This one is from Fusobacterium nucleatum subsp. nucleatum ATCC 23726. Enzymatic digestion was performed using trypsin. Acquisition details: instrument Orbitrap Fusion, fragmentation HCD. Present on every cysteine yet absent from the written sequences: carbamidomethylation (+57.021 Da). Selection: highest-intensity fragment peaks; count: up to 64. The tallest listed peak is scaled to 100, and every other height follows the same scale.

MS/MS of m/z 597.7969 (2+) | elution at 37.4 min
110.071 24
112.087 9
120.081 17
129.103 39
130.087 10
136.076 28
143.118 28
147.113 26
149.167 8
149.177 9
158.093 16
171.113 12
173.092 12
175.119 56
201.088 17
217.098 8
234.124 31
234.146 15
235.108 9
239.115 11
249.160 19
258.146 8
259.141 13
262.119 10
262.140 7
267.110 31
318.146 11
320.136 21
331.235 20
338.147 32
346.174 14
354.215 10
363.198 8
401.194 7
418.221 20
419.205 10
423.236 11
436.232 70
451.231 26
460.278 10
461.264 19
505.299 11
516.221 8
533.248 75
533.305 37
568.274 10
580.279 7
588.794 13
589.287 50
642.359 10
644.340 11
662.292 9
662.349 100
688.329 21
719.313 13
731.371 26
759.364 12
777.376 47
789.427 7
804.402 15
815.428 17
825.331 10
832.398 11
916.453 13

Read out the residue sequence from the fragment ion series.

Neutral precursor mass: 1193.579 Da, from m/z 597.7969 at charge 2+.

Beginning at water plus a proton (19.018), read the y ions from the C-terminus:
y1 175.119: +156.101 = R
y3 363.198: +188.079 = possibly G + M, or S + T (order not shown)
y5 533.305: +170.107 = possibly A + V, or G + L/I (order not shown)
y6 662.349: +129.044 = E
y7 777.376: +115.027 = tentatively D
Subtracting the last y ion from MH+: 417.21 = an unread stretch

b series, read from the N-terminus, starting from a proton (1.007):
b2 262.119: +261.112 = possibly F + N (order not shown)
b3 418.221: +156.102 = R
b4 533.248: +115.027 = tentatively D
b5 662.292: +129.044 = E
b6 719.313: +57.021 = G
b7 832.398: +113.085 = L/I
Between the last b ion and the whole peptide (MH+ - H2O): 344.18 = an unread stretch

These singly charged ions give only part of the sequence: [261.112]R[115.027]EGL[188.079]R. Mass does not tell L from I, so L stands for either.

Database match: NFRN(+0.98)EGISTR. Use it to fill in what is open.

The gap of 261.112 is NF, calculated 261.111.
The gap of 115.027 is N(+0.98), calculated 115.027.
The gap of 188.079 is ST, calculated 188.080.
Whole peptide: calculated 1193.579 Da, measured 1193.579.

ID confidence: 0.99
What each peak is:
  662.35 y6
  533.25 b4
  175.12 y1
  589.29 p-NH3++
  777.38 y7
  533.31 y5
  234.12 a2
  143.12 internal GI-CO
  418.22 b3
  120.08 F immonium
  158.09 y1-NH3
  804.40 a7
  346.17 y3-NH3
  719.31 b6
  588.79 p-H2O++
  259.14 y2-NH3
  916.45 y8-NH3
  759.36 y7-H2O
  171.11 internal GI
  644.34 y6-H2O
  832.40 b7
  419.21 internal FRN(+0.98)
  262.12 b2
  112.09 R-NH3 immonium
  662.29 b5
  363.20 y3
  516.22 b4-NH3
  258.15 internal GIS
  401.19 b3-NH3